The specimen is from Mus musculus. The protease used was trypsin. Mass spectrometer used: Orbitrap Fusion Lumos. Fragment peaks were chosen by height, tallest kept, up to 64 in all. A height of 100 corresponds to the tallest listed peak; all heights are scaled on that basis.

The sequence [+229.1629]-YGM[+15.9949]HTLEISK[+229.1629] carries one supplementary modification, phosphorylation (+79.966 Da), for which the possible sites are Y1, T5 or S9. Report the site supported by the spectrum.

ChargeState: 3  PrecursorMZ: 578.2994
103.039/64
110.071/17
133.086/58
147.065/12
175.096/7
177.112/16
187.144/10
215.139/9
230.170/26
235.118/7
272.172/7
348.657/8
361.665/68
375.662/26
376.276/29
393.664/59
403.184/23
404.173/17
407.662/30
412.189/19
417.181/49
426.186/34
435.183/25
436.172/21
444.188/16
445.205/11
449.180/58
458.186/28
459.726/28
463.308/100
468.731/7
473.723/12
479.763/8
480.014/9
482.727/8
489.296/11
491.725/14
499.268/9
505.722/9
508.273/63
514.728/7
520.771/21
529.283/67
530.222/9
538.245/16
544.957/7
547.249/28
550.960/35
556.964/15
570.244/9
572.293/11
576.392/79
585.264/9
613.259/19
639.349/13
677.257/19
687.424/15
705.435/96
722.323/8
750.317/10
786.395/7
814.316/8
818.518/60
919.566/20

ion(s): b4++ at 407.662, b3 at 677.257 and y6 at 919.566 | fits: Y1 | does not fit: T5. The ions y2 at 463.308, y3 at 576.392 and y4 at 705.435 fit Y1 and not S9. The peptide is [+229.1629]-Y[+79.9663]GM[+15.9949]HTLEISK[+229.1629], with the modification on Y1.

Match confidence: 99%
Ion assignments: 376.28 = y1 | 463.31 = y2 | 576.39 = y3 | 705.44 = y4 | 818.52 = y5 | 919.57 = y6 | 530.22 = b2 | 677.26 = b3 | 814.32 = b4 | 407.66 = b4++ | 458.19 = b5++ | 514.73 = b6++ | 687.42 = y4-H2O | 613.26 = b3-CH4SO | 750.32 = b4-CH4SO | 449.18 = b5-H2O++ | 505.72 = b6-H2O++ | 570.24 = b7-H2O++ | 445.21 = a1 | 556.96 = precursor-CH4SO+++ | 572.29 = precursor-H2O+++ | 110.07 = imm H | 230.17 = tag ion